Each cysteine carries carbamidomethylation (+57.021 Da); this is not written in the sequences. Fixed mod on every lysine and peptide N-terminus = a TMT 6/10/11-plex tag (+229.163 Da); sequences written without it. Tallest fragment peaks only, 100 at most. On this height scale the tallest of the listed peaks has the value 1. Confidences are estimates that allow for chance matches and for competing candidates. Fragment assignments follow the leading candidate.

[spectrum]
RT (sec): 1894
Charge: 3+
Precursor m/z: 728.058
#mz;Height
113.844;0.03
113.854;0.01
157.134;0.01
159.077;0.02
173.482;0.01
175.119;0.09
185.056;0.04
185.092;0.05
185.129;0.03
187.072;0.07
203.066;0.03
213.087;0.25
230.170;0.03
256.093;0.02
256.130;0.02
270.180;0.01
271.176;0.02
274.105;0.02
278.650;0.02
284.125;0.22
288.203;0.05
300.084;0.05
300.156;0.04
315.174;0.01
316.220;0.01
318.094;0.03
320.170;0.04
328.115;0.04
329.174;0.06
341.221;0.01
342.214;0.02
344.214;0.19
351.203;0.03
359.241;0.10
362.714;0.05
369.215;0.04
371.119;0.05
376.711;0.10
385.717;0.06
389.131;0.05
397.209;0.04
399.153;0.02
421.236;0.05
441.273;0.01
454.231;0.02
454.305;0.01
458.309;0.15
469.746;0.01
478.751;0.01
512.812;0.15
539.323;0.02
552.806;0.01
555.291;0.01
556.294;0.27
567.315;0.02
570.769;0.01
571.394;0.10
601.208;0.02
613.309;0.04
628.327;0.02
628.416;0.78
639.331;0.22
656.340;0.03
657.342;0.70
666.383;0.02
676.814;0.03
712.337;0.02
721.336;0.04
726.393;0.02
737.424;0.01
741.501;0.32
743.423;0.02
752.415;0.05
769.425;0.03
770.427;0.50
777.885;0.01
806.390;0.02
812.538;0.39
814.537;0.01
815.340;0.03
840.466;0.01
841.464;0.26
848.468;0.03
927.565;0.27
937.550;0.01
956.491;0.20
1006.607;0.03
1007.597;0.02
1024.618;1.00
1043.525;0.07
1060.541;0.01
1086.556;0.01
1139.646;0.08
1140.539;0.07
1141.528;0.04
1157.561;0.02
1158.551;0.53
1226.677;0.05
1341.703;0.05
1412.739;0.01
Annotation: int LA-CO = 157.134, int AD-CO = 159.077, y_1 = 175.119, int DS-H2O = 185.056, int PD-CO = 185.092, int LA = 185.129, int AD = 187.072, int DS = 203.066, int PD = 213.087, cleaved tag = 230.170, int ADS-H2O = 256.093, int GLV = 270.180, y_2-NH3 = 271.176, int ADS = 274.105, int PDA = 284.125, y_2 = 288.203, int DSD-H2O = 300.084, int LAD = 300.156, a_1 = 316.220, int DSD = 318.094, int DPD = 328.115, int GLVA = 341.221, y_3-NH3 = 342.214, b_1 = 344.214, y_3 = 359.241, int ADSD = 389.131, int PDAL = 397.209, int DPDA = 399.153, int PDALG = 454.231, y_4 = 458.309, y_10(2+) = 512.812, b_3 = 556.294, int PDALGL = 567.315, y_5 = 571.394, y_6 = 628.416, b_4-H2O = 639.331, b_4 = 657.342, y_7 = 741.501, b_5-H2O = 752.415, b_5 = 770.427, y_8 = 812.538, b_6 = 841.464, y_9 = 927.565, b_7 = 956.491, y_10-H2O = 1006.607, y_10-NH3 = 1007.597, y_10 = 1024.618, b_8 = 1043.525, y_11 = 1139.646, b_9-H2O = 1140.539, b_9-NH3 = 1141.528, b_9 = 1158.551, y_12 = 1226.677, y_13 = 1341.703, y_14 = 1412.739
Candidate: NPDTLADSDPDALGLVALR - high, 99%
Modifications: only the fixed ones | Bond coverage: 17 of 18 | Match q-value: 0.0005 | Neutral mass: 2181.152 Da | Order not shown by the fragments: P2-D3

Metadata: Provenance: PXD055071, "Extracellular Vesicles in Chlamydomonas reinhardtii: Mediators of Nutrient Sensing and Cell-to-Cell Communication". The sample analysed here came from Chlamydomonas reinhardtii. Proteolysis: trypsin. Instrument: Orbitrap Fusion (fragmentation by HCD).